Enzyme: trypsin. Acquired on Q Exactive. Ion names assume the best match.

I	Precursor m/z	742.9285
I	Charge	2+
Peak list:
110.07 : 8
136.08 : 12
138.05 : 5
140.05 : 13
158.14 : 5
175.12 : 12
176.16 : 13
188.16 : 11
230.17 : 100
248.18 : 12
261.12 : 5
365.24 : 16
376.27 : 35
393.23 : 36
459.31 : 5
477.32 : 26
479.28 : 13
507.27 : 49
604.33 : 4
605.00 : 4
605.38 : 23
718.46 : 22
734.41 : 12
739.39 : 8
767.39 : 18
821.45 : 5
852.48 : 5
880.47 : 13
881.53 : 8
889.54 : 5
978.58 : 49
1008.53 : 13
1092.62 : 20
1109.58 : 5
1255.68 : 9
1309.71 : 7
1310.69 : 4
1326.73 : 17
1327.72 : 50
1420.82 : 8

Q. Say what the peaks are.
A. y1 +K(tmt) 376.27 | y2 +T 477.32 | y3 +Q 605.38 | y4 +L 718.46 | y5 +Y 881.53 | y6 +P 978.58 | y7 +N 1092.62 | b1 +(tmt)-Y 393.23 | b2 +N 507.27 | b3 +P 604.33 | b4 +Y 767.39 | b5 +L 880.47 | b6 +Q 1008.53 | b7 +T 1109.58 | y2-H2O 459.31 | a1 365.24 | a2 479.28 | a4 739.39 | a5 852.48 | p-NH3^2 734.41 | PY internal 261.12 | Imm-Y 136.08 | whole tag 230.17

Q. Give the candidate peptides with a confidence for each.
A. (tmt)-YNPYLQTK(tmt) (prob. 0.99)

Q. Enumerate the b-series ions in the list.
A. b1, b2, b3, b4, b5, b6 and b7.

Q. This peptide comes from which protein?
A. Elongator complex protein 3 (NEMVEDRAFT_v1g168258, A7SA82), residues 144 to 151; the same sequence is also encoded elsewhere (other genes: 1).

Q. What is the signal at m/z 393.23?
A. The signal at m/z 393.23 corresponds to b1, namely the first residue (Y), charge 1+.

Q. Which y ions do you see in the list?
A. y1, y2, y3, y4, y5, y6 and y7.